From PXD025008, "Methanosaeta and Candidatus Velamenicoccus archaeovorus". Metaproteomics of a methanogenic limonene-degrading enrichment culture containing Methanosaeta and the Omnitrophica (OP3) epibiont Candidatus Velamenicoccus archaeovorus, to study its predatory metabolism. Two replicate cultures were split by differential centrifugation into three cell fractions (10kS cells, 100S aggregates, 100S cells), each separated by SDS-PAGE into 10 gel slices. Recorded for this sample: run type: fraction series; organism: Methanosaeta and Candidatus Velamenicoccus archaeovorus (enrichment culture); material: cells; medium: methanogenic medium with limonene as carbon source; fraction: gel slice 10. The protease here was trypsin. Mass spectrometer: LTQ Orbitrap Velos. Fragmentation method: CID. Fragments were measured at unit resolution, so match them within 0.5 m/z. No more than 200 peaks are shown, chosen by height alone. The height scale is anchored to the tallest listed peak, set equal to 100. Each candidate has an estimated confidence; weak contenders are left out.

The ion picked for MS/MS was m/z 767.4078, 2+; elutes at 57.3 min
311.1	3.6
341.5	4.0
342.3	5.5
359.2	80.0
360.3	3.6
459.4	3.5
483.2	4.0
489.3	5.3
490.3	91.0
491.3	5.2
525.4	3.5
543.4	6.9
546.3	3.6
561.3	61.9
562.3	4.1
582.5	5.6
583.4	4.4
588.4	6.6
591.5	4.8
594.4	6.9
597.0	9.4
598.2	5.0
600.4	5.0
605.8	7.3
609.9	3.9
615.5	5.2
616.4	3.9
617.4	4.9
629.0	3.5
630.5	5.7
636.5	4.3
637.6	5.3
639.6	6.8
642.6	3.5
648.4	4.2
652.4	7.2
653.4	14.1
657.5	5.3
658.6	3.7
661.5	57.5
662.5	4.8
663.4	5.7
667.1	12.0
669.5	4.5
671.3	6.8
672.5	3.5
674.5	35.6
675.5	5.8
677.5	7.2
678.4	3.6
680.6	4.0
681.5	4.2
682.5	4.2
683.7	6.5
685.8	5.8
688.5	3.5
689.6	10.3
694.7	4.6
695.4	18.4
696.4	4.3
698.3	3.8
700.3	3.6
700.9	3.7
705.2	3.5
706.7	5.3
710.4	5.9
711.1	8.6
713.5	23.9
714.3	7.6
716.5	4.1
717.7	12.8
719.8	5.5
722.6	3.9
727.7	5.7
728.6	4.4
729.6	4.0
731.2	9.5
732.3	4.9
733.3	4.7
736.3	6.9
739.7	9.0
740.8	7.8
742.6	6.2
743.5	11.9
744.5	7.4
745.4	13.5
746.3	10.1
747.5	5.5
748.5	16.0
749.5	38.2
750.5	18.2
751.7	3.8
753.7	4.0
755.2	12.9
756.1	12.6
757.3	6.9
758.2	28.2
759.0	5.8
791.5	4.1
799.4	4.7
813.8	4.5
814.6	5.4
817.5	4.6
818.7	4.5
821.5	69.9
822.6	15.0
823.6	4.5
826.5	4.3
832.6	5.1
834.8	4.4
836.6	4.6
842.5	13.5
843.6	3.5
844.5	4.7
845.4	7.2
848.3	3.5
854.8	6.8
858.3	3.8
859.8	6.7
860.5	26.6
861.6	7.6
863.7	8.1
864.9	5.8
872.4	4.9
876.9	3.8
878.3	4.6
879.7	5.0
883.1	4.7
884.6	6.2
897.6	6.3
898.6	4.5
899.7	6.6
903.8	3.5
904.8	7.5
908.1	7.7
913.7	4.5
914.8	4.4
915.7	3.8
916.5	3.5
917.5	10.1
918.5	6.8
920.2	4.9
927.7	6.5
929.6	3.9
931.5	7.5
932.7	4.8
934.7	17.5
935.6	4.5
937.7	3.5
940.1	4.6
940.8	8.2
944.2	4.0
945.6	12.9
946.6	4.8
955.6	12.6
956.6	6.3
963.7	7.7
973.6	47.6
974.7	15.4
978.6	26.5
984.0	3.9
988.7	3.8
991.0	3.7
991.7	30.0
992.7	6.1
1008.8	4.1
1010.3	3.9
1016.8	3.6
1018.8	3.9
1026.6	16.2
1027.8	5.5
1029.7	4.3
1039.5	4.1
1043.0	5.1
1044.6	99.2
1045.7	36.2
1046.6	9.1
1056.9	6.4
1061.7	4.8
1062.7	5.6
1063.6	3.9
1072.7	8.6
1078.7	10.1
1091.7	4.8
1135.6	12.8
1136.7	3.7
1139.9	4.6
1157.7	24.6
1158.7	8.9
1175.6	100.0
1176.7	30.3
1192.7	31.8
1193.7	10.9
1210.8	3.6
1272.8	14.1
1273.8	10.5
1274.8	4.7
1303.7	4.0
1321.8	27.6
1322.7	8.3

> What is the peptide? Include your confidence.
{"VIEGGSGLFIAMPSR": "near certain, 99%"}

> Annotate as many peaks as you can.
y3 359.2, y3 isotope 360.3, y4 490.3, y4 isotope 491.3, y5 561.3, y5 isotope 562.3, y12++ 597.0, b7 600.4, y13++ 661.5, y6 674.5, y6 isotope 675.5, b8-H2O 695.4, b8-H2O isotope 696.4, b8 713.5, b8 isotope 714.3, y7 821.5, y7 isotope 822.6, b9-H2O 842.5, b9-H2O isotope 843.6, b9 860.5, b9 isotope 861.6, y8-NH3 917.5, y8-NH3 isotope 918.5, y8 934.7, y8 isotope 935.6, b10-H2O 955.6, b10-H2O isotope 956.6, b10 973.6, b10 isotope 974.7, y9 991.7, y9 isotope 992.7, b11-H2O 1026.6, b11 1044.6, b11 isotope 1045.7, y10 1078.7, y11 1135.6, y11 isotope 1136.7, b12-H2O 1157.7, b12-H2O isotope 1158.7, b12 1175.6, b12 isotope 1176.7, y12 1192.7, y12 isotope 1193.7, b13 1272.8, b13 isotope 1273.8, y13-H2O 1303.7, y13 1321.8, y13 isotope 1322.7

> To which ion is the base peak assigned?
Assignment for m/z 1175.6: b12, i.e. the first 12 residues (VIEGGSGLFIAM), charge 1+.

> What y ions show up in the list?
y3, y4, y5, y6, y7, y8, y9, y10, y11, y12 and y13.

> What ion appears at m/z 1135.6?
m/z 1135.6, ion y11, the last 11 residues (GSGLFIAMPSR), charge 1+.

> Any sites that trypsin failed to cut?
Missed cleavages: none.